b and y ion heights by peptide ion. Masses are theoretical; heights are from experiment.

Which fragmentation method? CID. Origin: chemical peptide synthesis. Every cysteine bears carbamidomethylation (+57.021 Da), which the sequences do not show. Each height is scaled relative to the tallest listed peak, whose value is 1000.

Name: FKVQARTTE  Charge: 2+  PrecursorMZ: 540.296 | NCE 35
- 932.516:40 = y8
- 831.484:30 = b7
- 804.421:1000 = y7
- 730.436:50 = b6
- 705.353:470 = y6
- 577.294:160 = y5
- 574.335:20 = b5
- 506.257:140 = y4
- 503.298:50 = b4
- 466.769:420 = b8^2
- 416.245:20 = b7^2
- 402.714:20 = y7^2
- 375.239:170 = b3
- 365.722:30 = b6^2
- 276.171:270 = b2
- 249.108:20 = y2

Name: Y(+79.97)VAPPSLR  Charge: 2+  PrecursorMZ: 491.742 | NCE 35
- 808.364:20 = b7
- 640.378:610 = y6
- 569.341:1000 = y5
- 511.195:20 = b4
- 472.288:40 = y4
- 414.142:680 = b3
- 343.105:450 = b2
- 285.174:20 = y5^2

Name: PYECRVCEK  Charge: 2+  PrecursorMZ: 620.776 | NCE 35
- 1143.492:110 = y8
- 1094.439:350 = b8
- 980.429:500 = y7
- 965.397:190 = b7
- 851.386:610 = y6
- 805.366:270 = b6
- 706.298:240 = b5
- 691.356:90 = y5
- 572.250:1000 = y8^2
- 550.197:100 = b4
- 547.723:110 = b8^2
- 535.254:190 = y4
- 490.718:200 = y7^2
- 483.202:110 = b7^2
- 436.186:220 = y3
- 426.197:80 = y6^2
- 403.187:30 = b6^2
- 390.166:240 = b3
- 353.652:20 = b5^2
- 276.155:60 = y2
- 261.123:210 = b2